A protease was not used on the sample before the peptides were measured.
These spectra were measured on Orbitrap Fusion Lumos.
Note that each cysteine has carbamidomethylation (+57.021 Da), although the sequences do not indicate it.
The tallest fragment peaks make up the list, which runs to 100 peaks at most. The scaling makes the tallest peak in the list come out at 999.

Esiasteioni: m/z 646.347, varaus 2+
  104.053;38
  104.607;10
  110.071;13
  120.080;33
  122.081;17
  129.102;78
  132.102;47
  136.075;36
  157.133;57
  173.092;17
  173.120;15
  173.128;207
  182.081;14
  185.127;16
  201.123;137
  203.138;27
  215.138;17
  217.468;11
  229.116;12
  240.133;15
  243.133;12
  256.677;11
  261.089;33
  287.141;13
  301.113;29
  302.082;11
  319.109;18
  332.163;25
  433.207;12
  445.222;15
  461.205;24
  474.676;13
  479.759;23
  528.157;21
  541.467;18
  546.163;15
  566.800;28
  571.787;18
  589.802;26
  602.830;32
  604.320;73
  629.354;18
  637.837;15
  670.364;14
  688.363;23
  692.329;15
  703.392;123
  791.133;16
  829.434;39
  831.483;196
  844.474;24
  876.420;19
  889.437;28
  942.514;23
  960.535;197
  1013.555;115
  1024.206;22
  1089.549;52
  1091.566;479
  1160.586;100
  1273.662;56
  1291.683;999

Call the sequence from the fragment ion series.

Given a precursor m/z of 646.347 and a charge of 2+, the neutral mass equals 1290.679 Da.

Series: y; read from: C-terminus; start: water plus a proton (19.018):
y1 132.102: +113.084 = L/I
y2 203.138: +71.036 = A
y(n) 604.320: +401.182 = an unassigned stretch
y(n) 703.392: +99.072 = V
y(n) 831.483: +128.091 = K
y(n) 960.535: +129.052 = E
y(n) 1091.566: +131.031 = M
Remainder from the last y ion to MH+: 200.12 = perhaps L/I + S, or T + V (order unknown)

From the N-terminus, the b series, with one proton (1.007) as its origin:
b2 201.123: +200.116 = perhaps L/I + S, or T + V (order unknown)
b3 332.163: +131.040 = M
b4 461.205: +129.042 = E
b6 688.363: +227.158 = perhaps A + R, or K + V (order unknown)
b7 844.474: +156.111 = R
b9 1089.549: +245.075 = perhaps M + N (order unknown)
b10 1160.586: +71.037 = A
Whole peptide (MH+, less water) minus the last b ion: 113.09 = L/I

Reading, N- to C-terminus: [200.116 Da]MEKVR[245.075 Da]AL (unresolved stretches are given as masses). I and L are not distinguished.

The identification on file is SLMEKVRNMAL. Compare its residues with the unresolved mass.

SL accounts for the 200.116 gap (calc. 200.116).
NM accounts for the 245.075 gap (calc. 245.083).
Peptide mass: 1290.679 Da (calculated).

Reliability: 0.99
Peak annotations:
m/z 132.102: y1
m/z 203.138: y2
m/z 604.320: y5
m/z 703.392: y6
m/z 831.483: y7
m/z 960.535: y8
m/z 1091.566: y9
m/z 602.830: y10²⁺
m/z 201.123: b2
m/z 332.163: b3
m/z 461.205: b4
m/z 688.363: b6
m/z 844.474: b7
m/z 479.759: b8²⁺
m/z 1089.549: b9
m/z 1160.586: b10
m/z 185.127: y2-H2O
m/z 942.514: y8-H2O
m/z 670.364: b6-H2O
m/z 571.787: b10-H2O²⁺
m/z 173.128: a2
m/z 433.207: a4
m/z 637.837: p-NH3²⁺
m/z 1291.683: p
m/z 261.089: int(ME)
m/z 104.053: imm. M